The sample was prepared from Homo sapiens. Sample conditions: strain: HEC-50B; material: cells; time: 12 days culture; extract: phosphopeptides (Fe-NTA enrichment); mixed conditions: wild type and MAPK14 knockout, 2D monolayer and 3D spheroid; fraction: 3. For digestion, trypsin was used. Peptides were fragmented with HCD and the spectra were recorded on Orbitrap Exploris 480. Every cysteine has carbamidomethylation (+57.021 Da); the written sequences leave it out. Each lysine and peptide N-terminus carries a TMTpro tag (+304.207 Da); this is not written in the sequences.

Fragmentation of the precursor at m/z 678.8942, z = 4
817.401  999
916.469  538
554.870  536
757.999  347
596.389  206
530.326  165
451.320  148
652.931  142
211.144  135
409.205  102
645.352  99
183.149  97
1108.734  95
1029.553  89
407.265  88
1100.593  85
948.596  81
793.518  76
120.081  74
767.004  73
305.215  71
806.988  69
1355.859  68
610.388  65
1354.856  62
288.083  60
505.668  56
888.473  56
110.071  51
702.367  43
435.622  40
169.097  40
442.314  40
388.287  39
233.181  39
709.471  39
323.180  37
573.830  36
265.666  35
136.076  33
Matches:
1. PQDGDVIAPLIT(ph)PQKK	99%
Mods: phosphorylation on T12
Calculated monoisotopic mass: 2711.5445 Da
Explained intensity: 81%
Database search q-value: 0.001
Protein: Deoxynucleoside triphosphate triphosphohydrolase SAMHD1 (SAMHD1, Q9Y3Z3)
Taxon: Homo sapiens
Precursor neutral mass: 2711.548 Da
Interpreted peaks:
| m/z | ion |
|---|---|
| 169.097 | AP internal |
| 183.149 | PL-CO internal |
| 211.144 | PL internal |
| 288.083 | DGD internal |
| 305.215 | whole tag |
| 442.314 | y2(2+) |
| 451.320 | y1 |
| 530.326 | b2 |
| 554.870 | y4(2+) |
| 596.389 | y5-H3PO4(2+) |
| 645.352 | b3 |
| 652.931 | y6-H3PO4(2+) |
| 702.367 | b4 |
| 709.471 | y7-H3PO4(2+) |
| 757.999 | y8-H3PO4(2+) |
| 793.518 | y9-H3PO4(2+) |
| 806.988 | y8(2+) |
| 817.401 | b5 |
| 888.473 | a6 |
| 916.469 | b6 |
| 1029.553 | b7 |
| 1100.593 | b8 |
| 1108.734 | y4 |